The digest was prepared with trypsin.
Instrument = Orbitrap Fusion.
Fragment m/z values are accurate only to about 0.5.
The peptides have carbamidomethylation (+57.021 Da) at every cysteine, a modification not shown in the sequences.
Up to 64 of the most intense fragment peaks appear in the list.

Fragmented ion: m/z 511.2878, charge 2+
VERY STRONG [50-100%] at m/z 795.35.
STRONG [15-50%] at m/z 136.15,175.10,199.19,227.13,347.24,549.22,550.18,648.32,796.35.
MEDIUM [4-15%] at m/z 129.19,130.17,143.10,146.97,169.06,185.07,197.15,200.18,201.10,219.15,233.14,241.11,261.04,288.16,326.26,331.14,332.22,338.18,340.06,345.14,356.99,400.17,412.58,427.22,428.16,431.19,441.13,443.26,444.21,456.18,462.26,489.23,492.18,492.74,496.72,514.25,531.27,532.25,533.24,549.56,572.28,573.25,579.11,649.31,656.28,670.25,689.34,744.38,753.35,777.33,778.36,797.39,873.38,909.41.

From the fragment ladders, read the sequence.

With a charge of 2+, the precursor at m/z 511.2878 amounts to 1020.561 Da as a neutral molecule.

y series, read from the C-terminus, beginning at water plus a proton (19.018):
y1 175.10: +156.08 = R
y3 347.24: +172.14 = perhaps A + T, or D + G (order unknown)
y4 462.26: +115.02 = D
y5 549.22: +86.96 = S
y6 648.32: +99.10 = V
y7 795.35: +147.03 = F
From the final y ion to the full peptide (MH+): 226.22 = perhaps E + P, or L/I + L/I (order unknown)

Combined: [gap 226.22]FVSD[gap 172.14]R. These steps give only the mass of each gap.

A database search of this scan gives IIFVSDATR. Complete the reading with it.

II weighs 226.168, for the gap of 226.22.
AT weighs 172.085, for the gap of 172.14.
The whole peptide comes to 1020.560 Da, against 1020.561 measured.

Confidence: near certain
Annotation: 175.10 y1+ +R; 347.24 y3+ +AT; 462.26 y4+ +D; 549.22 y5+ +S; 648.32 y6+ +V; 795.35 y7+ +F; 227.13 b2+ +II; 531.27 y5-H2O+; 777.33 y7-H2O+; 199.19 a2+; 649.31 y6+ 13C; 796.35 y7+ 13C